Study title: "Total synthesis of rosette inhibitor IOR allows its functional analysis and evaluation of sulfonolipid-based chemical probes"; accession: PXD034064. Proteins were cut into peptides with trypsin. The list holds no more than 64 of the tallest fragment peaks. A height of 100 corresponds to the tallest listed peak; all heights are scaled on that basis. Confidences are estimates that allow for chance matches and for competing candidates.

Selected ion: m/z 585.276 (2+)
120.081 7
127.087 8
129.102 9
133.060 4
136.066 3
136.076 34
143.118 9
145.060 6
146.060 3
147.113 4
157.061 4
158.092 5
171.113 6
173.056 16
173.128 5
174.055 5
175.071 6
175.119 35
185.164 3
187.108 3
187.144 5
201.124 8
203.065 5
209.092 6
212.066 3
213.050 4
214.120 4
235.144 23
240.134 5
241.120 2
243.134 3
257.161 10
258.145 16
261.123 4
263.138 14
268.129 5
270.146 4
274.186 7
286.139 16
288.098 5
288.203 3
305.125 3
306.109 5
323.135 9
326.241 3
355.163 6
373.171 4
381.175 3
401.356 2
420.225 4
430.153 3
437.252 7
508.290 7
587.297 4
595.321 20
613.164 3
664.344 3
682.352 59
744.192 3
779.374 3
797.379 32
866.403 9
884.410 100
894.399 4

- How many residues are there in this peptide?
  It contains 11 residues.

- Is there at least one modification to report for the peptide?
  No, none to report.

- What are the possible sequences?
  DGLSDSSAYVR - near certain

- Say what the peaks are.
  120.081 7 none
127.087 8 none
129.102 9 none
133.060 4 none
136.066 3 none
136.076 34 immonium Y
143.118 9 int. GL-28
145.060 6 a2
146.060 3 none
147.113 4 none
157.061 4 int. SS-18
158.092 5 y1-17
171.113 6 int. GL
173.056 16 b2
173.128 5 int. LS-28
174.055 5 none
175.071 6 int. SS
175.119 35 y1
185.164 3 none
187.108 3 none
187.144 5 none
201.124 8 int. LS
203.065 5 int. SD
209.092 6 none
212.066 3 none
213.050 4 none
214.120 4 none
235.144 23 int. YV-28
240.134 5 none
241.120 2 none
243.134 3 none
257.161 10 y2-17
258.145 16 a3
261.123 4 none
263.138 14 int. YV
268.129 5 b3-18
270.146 4 none
274.186 7 y2
286.139 16 b3
288.098 5 none
288.203 3 none
305.125 3 none
306.109 5 none
323.135 9 none
326.241 3 none
355.163 6 b4-18
373.171 4 b4
381.175 3 none
401.356 2 none
420.225 4 y3-17
430.153 3 none
437.252 7 y3
508.290 7 y4
587.297 4 none
595.321 20 y5
613.164 3 none
664.344 3 y6-18
682.352 59 y6
744.192 3 none
779.374 3 y7-18
797.379 32 y7
866.403 9 y8-18
884.410 100 y8
894.399 4 none